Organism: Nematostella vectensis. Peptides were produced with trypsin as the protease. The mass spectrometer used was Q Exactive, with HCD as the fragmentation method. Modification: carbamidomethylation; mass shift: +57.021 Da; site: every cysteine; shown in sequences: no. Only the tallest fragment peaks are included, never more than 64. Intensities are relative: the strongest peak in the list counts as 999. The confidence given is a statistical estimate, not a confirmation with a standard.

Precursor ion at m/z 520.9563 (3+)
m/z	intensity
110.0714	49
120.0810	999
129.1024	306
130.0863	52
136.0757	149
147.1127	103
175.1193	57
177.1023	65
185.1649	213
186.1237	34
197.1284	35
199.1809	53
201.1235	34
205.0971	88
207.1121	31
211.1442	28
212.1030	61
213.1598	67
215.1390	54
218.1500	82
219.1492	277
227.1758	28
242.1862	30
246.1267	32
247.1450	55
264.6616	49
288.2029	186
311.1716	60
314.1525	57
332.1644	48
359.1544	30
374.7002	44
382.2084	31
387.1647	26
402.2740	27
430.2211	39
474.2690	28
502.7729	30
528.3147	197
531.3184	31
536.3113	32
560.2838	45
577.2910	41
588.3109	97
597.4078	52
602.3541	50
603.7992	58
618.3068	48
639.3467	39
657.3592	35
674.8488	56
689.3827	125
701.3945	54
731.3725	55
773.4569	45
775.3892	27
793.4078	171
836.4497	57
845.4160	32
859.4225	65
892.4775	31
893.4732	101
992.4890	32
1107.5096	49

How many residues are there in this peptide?
14 residues in total.

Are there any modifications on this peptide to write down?
No, nothing to report.

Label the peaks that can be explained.
147.11 → y1
218.15 → y2
528.31 → y5
264.66 → y5++
657.36 → y6
845.42 → y8
992.49 → y9
1107.51 → y10
618.31 → y11++
674.85 → y12++
213.16 → b2
773.46 → b7
129.10 → y1-H2O
130.09 → y1-NH3
201.12 → y2-NH3
639.35 → y6-H2O
185.16 → a2
177.10 → int. FG-CO
199.18 → int. LL-CO
205.10 → int. FG
212.10 → int. PN
227.18 → int. LL
242.19 → int. LK
311.17 → int. PNV
382.21 → int. PNVA
120.08 → imm F

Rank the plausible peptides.
  VLLKDFGMEPNVAK	90%

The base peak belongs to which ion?
The ion imm F gives the peak at m/z 120.0810; it corresponds to the immonium ion of phenylalanine.